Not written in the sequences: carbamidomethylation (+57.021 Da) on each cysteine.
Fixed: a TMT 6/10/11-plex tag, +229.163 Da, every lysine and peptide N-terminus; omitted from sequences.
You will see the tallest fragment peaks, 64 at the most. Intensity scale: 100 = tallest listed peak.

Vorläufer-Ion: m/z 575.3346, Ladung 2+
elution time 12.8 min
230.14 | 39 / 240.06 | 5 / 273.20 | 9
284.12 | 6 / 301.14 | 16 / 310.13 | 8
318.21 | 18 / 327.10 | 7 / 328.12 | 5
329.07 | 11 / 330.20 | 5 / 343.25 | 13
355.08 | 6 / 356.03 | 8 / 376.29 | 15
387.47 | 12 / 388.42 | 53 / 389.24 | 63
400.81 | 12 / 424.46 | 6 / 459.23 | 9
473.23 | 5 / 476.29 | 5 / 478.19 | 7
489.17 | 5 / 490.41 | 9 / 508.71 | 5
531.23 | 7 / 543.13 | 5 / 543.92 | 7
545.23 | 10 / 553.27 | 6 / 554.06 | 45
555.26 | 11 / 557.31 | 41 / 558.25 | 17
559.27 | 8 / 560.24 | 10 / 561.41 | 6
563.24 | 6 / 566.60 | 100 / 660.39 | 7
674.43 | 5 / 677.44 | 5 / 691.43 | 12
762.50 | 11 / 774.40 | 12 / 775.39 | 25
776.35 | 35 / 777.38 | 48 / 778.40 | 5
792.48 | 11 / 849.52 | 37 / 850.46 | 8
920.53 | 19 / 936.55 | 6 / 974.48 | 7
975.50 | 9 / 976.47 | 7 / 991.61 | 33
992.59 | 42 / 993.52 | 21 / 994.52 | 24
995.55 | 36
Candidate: ASANSNK
Est. probability: 0.90
Mods: only the fixed ones
Formula: C42[13C]8H86N12[15N]2O16
Calculated mass: 1148.6555 Da
Precursor error: -0.8 ppm
Matched intensity: 29%
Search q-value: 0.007
Protein's organism: Mus musculus
Neutral mass: 1148.655 Da
Peak identities: prec-18(2+) (566.60); b2 (388.42); y6 (849.52); b1 (301.14); y1 (376.29); b6 (774.40); y4 (691.43); y5 (762.50); a1 (273.20); b3 (459.23); y2 (490.41); y6 iso1 (850.46); b5 (660.39); y4-17 (674.43); y2-17 (473.23)

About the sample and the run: Species of origin: Mus musculus. Proteins were subjected to digestion with trypsin. Fragmentation: CID; instrument: Orbitrap Fusion Lumos. Fragment tolerance: 0.5 m/z.